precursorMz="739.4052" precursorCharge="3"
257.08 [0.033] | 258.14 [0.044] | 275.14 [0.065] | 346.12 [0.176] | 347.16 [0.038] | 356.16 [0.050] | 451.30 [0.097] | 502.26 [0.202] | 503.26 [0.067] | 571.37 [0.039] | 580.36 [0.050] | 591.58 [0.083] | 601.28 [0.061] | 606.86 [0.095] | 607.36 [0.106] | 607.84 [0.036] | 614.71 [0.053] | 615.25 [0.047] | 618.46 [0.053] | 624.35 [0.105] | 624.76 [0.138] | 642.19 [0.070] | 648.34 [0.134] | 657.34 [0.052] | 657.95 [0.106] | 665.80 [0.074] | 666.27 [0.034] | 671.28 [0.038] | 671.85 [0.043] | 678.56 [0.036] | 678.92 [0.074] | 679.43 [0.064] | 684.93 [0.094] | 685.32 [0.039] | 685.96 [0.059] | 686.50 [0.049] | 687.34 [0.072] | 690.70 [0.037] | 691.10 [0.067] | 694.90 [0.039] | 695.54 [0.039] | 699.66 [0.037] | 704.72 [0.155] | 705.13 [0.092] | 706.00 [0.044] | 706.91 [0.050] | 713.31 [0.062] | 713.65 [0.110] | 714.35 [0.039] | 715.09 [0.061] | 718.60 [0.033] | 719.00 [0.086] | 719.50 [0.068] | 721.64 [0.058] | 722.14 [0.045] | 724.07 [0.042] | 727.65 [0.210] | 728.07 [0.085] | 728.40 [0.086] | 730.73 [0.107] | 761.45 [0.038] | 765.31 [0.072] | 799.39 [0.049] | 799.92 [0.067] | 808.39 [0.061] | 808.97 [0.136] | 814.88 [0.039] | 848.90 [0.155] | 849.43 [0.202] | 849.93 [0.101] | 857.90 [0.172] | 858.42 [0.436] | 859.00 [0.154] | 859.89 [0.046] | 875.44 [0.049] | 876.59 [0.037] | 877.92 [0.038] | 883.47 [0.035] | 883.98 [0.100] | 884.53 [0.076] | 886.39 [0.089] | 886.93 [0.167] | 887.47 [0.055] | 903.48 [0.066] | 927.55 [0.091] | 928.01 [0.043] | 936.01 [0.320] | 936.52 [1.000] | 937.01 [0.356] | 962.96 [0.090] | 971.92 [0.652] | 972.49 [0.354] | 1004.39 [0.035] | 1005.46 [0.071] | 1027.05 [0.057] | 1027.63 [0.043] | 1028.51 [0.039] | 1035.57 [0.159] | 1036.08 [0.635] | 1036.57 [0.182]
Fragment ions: 936.52 b17++; 971.92 b18++; 858.42 b15++; 727.65 b12-H2O++; 502.26 y5+; 346.12 y3+; 886.93 b16++; 1035.57 b19++; 606.86 b9++; 728.40 y8-NH3+; 503.26 y5+ isotope; 903.48 y10+; 275.14 y2+; 601.28 y6+; 580.36 a3+
Proposed sequence: (+304.21)-FGVPVSHIATGTGSVGVAQQ
Certainty: likely
Other possibilities: (+304.21)-FGVPVSHLATGTGSVGVAQQ - unlikely
Leucine and isoleucine cannot be told apart here.
Measured neutral mass: 2215.194 Da

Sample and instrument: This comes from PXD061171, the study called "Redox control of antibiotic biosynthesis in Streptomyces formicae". This one is from Streptomyces formicae. The sample: material: whole-cell biomass; medium: SFM agar; time: 5 days growth. The enzyme used for digestion was trypsin. The peptide ions were fragmented by CID; the mass spectrometer was Orbitrap Eclipse. MS2 resolution: low (0.5 m/z tolerance).